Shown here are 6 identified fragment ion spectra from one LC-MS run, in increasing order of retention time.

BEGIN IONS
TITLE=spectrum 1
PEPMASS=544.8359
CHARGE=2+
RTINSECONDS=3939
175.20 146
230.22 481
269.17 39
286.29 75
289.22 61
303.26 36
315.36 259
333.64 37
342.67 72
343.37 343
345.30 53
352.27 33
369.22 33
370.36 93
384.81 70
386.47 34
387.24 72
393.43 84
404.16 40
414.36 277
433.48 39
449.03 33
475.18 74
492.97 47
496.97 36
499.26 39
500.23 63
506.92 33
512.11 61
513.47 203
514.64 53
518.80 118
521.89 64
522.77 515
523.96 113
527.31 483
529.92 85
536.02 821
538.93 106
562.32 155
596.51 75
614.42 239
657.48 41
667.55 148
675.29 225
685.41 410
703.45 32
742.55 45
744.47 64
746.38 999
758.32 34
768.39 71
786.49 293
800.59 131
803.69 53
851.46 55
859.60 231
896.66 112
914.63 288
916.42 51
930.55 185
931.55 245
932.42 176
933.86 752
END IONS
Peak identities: 175.20 [y1] | 303.26 [y2] | 404.16 [y3] | 475.18 [y4] | 562.32 [y5] | 675.29 [y6] | 746.38 [y7] | 343.37 [b1] | 414.36 [b2] | 527.31 [b3] | 614.42 [b4] | 685.41 [b5] | 786.49 [b6] | 914.63 [b7] | 387.24 [y3-NH3] | 596.51 [b4-H2O] | 667.55 [b5-H2O] | 768.39 [b6-H2O] | 896.66 [b7-H2O] | 315.36 [a1] | 499.26 [a3] | 536.02 [p-H2O++]
Proposed peptide: (tmt)-IALSATQR (99%)
Observed mass: 1087.657 Da

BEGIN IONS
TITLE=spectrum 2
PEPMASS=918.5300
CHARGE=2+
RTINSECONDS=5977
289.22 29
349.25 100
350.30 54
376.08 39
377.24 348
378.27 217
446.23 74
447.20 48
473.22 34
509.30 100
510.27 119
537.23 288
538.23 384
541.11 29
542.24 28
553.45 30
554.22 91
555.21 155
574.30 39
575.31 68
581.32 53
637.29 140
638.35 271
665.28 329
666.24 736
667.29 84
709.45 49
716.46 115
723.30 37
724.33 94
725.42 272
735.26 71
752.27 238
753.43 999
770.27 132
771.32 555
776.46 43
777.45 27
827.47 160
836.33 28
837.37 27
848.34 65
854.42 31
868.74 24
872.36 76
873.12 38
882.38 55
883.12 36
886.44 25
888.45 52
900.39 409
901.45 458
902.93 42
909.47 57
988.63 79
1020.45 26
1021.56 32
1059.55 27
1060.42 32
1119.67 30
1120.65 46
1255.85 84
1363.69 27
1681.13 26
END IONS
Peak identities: 376.08 [y1] | 776.46 [y5] | 446.23 [y6++] | 988.63 [y7] | 1059.55 [y8] | 1255.85 [y10] | 581.32 [b3] | 848.34 [b6] | 1060.42 [b8] | 289.22 [a1] | 553.45 [a3] | 1119.67 [a9] | 909.47 [p-H2O++]
Proposed peptide: (tmt)-STYPVAPDSVTIK(tmt) (90%)
Observed mass: 1835.045 Da

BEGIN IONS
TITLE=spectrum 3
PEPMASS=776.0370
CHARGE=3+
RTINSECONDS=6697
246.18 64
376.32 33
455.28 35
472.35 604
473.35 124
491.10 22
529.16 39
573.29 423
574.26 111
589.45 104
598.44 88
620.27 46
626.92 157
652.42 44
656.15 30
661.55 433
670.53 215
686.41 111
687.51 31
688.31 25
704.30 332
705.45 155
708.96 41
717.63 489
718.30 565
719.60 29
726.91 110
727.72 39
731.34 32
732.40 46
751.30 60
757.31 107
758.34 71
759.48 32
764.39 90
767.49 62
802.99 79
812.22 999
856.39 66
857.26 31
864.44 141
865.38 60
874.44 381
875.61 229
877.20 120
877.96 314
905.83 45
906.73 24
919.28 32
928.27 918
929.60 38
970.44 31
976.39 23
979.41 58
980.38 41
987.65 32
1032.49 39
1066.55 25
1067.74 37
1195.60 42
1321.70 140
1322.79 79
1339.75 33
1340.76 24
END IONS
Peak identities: 246.18 [y2] | 472.35 [y4] | 573.29 [y5] | 704.30 [y6] | 874.44 [y8] | 987.65 [y9] | 620.27 [b3] | 751.30 [b4] | 864.44 [b5] | 979.41 [b6] | 1066.55 [b7] | 1195.60 [b8] | 598.44 [b8++] | 626.92 [b9++] | 670.53 [b10++] | 726.91 [b11++] | 812.22 [b13++] | 877.20 [b14++] | 928.27 [b15++] | 976.39 [b16++] | 455.28 [y4-NH3] | 686.41 [y6-H2O] | 757.31 [y7-H2O] | 856.39 [y8-H2O] | 661.55 [b10-H2O++] | 767.49 [b12-H2O++] | 802.99 [b13-H2O++] | 473.35 [y4 isotope] | 574.26 [y5 isotope] | 687.51 [y6-H2O isotope] | 705.45 [y6 isotope] | 857.26 [y8-H2O isotope] | 865.38 [b5 isotope] | 875.61 [y8 isotope] | 980.38 [b6 isotope]
Proposed peptide: (tmt)-C(cam)TEMIDSEGSIVAMTPEAR (99%)
Observed mass: 2325.089 Da

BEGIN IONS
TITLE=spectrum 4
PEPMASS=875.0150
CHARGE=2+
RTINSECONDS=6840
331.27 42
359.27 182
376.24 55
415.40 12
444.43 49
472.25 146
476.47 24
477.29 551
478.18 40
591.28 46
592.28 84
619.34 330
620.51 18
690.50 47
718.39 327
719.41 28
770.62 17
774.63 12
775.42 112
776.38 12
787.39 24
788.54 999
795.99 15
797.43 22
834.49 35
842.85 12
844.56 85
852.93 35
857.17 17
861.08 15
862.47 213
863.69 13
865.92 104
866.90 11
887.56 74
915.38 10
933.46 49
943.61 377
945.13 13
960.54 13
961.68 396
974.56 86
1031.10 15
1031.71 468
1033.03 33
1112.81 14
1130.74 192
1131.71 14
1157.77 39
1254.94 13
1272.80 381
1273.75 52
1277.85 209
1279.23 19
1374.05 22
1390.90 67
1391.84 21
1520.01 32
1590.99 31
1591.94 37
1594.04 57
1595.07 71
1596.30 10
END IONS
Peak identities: 376.24 [y1] | 477.29 [y2] | 592.28 [y3] | 788.54 [y5] | 887.56 [y6] | 974.56 [y7] | 1031.71 [y8] | 1130.74 [y9] | 1277.85 [y10] | 1390.90 [y11] | 359.27 [b1] | 472.25 [b2] | 619.34 [b3] | 718.39 [b4] | 775.42 [b5] | 862.47 [b6] | 961.68 [b7] | 1157.77 [b9] | 1272.80 [b10] | 844.56 [b6-H2O] | 943.61 [b7-H2O] | 331.27 [a1] | 591.28 [a3] | 690.50 [a4] | 834.49 [a6] | 865.92 [p-H2O++] | 478.18 [y2 isotope] | 620.51 [b3 isotope] | 719.41 [b4 isotope] | 776.38 [b5 isotope] | 1131.71 [y9 isotope] | 1273.75 [b10 isotope] | 1391.84 [y11 isotope]
Proposed peptide: (tmt)-EIFVGSVPVDTK(tmt) (99%)
Observed mass: 1748.015 Da

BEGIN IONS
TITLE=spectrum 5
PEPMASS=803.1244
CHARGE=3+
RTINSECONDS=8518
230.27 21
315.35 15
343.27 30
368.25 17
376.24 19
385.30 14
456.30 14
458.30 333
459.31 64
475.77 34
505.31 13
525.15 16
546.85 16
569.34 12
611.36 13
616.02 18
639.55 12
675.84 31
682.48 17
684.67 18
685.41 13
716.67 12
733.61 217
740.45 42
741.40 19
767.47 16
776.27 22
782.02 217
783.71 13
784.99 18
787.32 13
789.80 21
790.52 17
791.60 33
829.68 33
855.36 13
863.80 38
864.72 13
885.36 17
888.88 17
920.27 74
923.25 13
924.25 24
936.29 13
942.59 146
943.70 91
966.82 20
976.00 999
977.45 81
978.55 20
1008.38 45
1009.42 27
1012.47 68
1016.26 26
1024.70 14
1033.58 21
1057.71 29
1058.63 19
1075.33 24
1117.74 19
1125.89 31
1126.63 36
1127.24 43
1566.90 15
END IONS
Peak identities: 829.68 [y7] | 942.59 [y8] | 1057.71 [y9] | 976.00 [y17++] | 343.27 [b1] | 458.30 [b2] | 740.45 [b5] | 675.84 [b10++] | 733.61 [b11++] | 789.80 [b12++] | 863.80 [b13++] | 920.27 [b14++] | 459.31 [b2 isotope] | 741.40 [b5 isotope] | 943.70 [y8 isotope] | 1058.63 [y9 isotope]
Proposed peptide: (tmt)-IDPNAPVREEDIFLLAPLR (99%)
Observed mass: 2406.351 Da

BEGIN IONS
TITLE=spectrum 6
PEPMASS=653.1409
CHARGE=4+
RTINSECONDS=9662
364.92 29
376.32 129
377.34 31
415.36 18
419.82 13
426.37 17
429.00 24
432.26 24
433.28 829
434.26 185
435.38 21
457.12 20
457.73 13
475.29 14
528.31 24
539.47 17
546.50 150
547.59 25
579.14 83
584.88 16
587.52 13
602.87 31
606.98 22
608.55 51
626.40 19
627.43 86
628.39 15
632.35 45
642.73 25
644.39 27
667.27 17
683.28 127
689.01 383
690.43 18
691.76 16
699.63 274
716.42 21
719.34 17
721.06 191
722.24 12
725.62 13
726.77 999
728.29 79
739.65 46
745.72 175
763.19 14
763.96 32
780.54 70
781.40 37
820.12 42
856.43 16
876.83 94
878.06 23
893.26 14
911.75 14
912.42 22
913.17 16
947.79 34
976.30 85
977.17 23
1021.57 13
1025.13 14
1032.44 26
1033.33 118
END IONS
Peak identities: 376.32 [y1] | 433.28 [y2] | 546.50 [y3] | 716.42 [y5] | 606.98 [y11++] | 528.31 [b3] | 627.43 [b4] | 699.63 [b11++] | 820.12 [b14++] | 876.83 [b15++] | 947.79 [b17++] | 976.30 [b18++] | 377.34 [y1 isotope] | 434.26 [y2 isotope] | 547.59 [y3 isotope] | 628.39 [b4 isotope]
Proposed peptide: (tmt)-NAIVTQGNEQLGAILAAGILGK(tmt) (99%)
Observed mass: 2608.534 Da

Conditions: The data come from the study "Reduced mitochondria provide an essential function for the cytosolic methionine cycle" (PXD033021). The analysed material came from Paratrimastix pyriformis. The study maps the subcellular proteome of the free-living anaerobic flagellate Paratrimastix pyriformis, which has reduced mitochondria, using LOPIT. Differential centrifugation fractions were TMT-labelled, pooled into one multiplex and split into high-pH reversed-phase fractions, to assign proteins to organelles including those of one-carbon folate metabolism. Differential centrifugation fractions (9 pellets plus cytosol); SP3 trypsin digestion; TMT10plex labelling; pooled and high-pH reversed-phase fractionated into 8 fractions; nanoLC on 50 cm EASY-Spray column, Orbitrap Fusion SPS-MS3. Digested with trypsin. Which instrument and fragmentation? Orbitrap Fusion and CID. Low-resolution MS/MS; allow 0.5 m/z on fragment masses.